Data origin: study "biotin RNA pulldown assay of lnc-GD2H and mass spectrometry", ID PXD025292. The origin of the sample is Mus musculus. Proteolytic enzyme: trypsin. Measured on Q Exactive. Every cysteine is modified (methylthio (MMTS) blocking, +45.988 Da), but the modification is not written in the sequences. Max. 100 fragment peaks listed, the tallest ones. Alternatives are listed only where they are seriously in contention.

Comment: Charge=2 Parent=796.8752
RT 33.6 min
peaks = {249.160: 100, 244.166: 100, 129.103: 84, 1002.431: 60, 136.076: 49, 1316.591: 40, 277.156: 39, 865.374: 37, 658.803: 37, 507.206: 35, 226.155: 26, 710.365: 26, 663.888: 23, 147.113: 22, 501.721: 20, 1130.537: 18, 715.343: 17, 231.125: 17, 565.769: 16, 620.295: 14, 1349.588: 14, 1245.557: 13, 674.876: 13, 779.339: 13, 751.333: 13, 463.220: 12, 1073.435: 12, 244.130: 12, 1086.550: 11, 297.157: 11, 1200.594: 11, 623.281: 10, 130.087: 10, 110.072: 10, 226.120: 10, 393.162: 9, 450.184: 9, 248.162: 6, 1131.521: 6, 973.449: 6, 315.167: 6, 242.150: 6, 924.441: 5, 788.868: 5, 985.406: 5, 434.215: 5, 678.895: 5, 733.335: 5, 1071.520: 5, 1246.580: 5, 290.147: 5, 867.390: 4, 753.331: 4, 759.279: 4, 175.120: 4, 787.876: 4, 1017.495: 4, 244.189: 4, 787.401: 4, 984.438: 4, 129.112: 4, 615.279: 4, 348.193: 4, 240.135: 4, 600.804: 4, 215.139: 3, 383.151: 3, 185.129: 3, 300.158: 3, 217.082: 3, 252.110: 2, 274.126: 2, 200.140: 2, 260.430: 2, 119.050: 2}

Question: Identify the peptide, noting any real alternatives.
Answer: {"YIADKHNMLGGCPK": "high, 99%"}

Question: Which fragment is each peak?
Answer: 147.113: y1, 244.166: y2, 393.162: y3, 450.184: y4, 507.206: y5, 620.295: y6, 751.333: y7, 865.374: y8, 1002.431: y9, 501.721: y9^2, 1130.537: y10, 565.769: y10^2, 1245.557: y11, 623.281: y11^2, 1316.591: y12, 658.803: y12^2, 715.343: y13^2, 277.156: b2, 348.193: b3, 463.220: b4, 973.449: b8, 1086.550: b9, 1200.594: b11, 600.804: b11^2, 1349.588: b12, 129.103: y1-18, 130.087: y1-17, 226.155: y2-18, 985.406: y9-17, 710.365: b6-18, 249.160: a2, 787.876: precursor-18^2, 185.129: internal-IA, 244.130: internal-DK, 252.110: internal-HN, 300.158: internal-IAD, 315.167: internal-ADK, 383.151: internal-HNM, 110.072: imm(H), 136.076: imm(Y)

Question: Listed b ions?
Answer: b2, b3, b4, b8, b9, b11 and b12.

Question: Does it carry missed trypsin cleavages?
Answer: Number missed: 1, directly after K5.

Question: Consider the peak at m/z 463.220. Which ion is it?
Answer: Peak at m/z 463.220, assigned b4: the first 4 residues (YIAD), charge 1+.

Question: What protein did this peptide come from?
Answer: Glutathione S-transferase class-mu 26 kDa isozyme (P08515, Schistosoma japonicum), residues 74 to 87.